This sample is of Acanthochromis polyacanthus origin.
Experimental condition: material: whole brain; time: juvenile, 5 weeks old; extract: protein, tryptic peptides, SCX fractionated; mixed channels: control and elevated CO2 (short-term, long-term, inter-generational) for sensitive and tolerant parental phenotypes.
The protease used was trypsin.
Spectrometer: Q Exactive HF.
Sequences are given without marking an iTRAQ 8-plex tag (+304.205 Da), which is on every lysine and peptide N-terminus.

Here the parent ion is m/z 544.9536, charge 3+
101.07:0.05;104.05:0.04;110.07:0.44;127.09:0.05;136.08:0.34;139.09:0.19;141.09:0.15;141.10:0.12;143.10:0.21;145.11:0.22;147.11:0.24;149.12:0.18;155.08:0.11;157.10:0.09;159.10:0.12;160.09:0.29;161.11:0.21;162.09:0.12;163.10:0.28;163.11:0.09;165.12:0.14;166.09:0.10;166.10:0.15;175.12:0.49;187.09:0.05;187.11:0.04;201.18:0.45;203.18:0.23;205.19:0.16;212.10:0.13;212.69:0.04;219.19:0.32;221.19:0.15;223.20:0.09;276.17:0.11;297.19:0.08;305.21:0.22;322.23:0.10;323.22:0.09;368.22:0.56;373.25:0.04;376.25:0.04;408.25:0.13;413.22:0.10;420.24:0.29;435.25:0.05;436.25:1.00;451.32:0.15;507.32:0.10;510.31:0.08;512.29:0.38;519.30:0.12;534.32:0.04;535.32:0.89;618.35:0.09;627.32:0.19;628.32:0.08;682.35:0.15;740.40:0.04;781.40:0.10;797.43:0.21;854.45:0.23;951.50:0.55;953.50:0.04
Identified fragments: y1 +R 175.12, y2 +T 276.17, y3 +H 413.22, y4 +V 512.29, y5 +D 627.32, y6 +I 740.40, y7 +G 797.43, y8 +G 854.45, y9 +P 951.50, b1 +M 436.25, b2 +V 535.32, b3 +M(ox) 682.35, a1 408.25, a2 507.32, int PG-CO 127.09, int PG 155.08, int PGG 212.10, immonium M 104.05, immonium H 110.07, whole tag 305.21
Proposed sequence: MVM(ox)PGGIDVHTR
Match probability: 99%
Mods: oxidation on M3
Chemical formula: C62[13C]7H117N20[15N]O20S2
Theoretical neutral mass: 1631.8430 Da
Precursor error: -2.5 ppm
Backbone bonds with an ion: 11 of 11
Protein's organism: Acanthochromis polyacanthus
Observed mass: 1631.839 Da